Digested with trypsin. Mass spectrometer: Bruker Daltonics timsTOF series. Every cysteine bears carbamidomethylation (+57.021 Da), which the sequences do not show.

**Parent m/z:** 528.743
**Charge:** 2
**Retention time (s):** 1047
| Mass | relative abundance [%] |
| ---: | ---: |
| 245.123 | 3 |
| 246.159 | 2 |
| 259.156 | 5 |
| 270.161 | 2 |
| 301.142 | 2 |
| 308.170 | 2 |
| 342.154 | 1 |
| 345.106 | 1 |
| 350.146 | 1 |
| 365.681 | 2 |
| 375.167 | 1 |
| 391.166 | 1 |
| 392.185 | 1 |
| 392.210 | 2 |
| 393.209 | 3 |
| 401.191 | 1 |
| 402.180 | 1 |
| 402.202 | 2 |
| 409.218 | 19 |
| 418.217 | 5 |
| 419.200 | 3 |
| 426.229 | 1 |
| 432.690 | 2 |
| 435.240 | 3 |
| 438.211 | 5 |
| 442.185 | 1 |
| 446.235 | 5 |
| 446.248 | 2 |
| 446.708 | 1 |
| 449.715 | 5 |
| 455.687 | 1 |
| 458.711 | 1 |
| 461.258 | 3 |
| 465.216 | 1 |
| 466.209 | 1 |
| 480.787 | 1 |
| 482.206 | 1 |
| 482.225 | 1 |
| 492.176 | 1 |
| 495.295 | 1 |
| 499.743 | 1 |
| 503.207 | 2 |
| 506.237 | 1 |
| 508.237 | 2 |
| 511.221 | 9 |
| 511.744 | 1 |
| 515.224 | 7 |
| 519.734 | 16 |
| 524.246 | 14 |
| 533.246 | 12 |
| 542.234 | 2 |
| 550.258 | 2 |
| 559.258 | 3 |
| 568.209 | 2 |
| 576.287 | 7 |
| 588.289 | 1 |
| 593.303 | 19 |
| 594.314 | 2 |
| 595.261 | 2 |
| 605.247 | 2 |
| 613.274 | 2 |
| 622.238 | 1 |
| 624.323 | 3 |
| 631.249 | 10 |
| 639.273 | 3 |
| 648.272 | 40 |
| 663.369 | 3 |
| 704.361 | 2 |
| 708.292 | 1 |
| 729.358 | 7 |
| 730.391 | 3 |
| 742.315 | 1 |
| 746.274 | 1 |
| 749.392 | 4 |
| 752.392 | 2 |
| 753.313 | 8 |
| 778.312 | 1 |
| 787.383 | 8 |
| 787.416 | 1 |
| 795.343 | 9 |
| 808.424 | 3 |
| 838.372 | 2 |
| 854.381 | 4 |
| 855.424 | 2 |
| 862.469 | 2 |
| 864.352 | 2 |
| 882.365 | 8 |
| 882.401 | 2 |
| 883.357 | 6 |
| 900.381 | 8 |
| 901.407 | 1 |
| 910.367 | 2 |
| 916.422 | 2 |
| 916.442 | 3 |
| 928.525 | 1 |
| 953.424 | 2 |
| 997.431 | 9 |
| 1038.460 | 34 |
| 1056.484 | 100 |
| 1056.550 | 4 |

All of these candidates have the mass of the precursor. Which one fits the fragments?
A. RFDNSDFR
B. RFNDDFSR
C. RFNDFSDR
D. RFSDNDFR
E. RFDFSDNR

Answer: B

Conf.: confident
Fragment annotation:
* 409.218 = y3
* 524.246 = y4
* 639.273 = y5
* 753.313 = y6
* 900.381 = y7
* 418.217 = b3
* 533.246 = b4
* 648.272 = b5
* 795.343 = b6
* 882.365 = b7
* 245.123 = y2-NH3
* 506.237 = y4-H2O
* 622.238 = y5-NH3
* 883.357 = y7-NH3
* 442.185 = y7-NH3++
* 401.191 = b3-NH3
* 631.249 = b5-NH3
* 778.312 = b6-NH3
* 864.352 = b7-H2O
* 432.690 = b7-H2O++
* 854.381 = a7
* 519.734 = parent-H2O++
* 1056.484 = parent
* 345.106 = NDD internal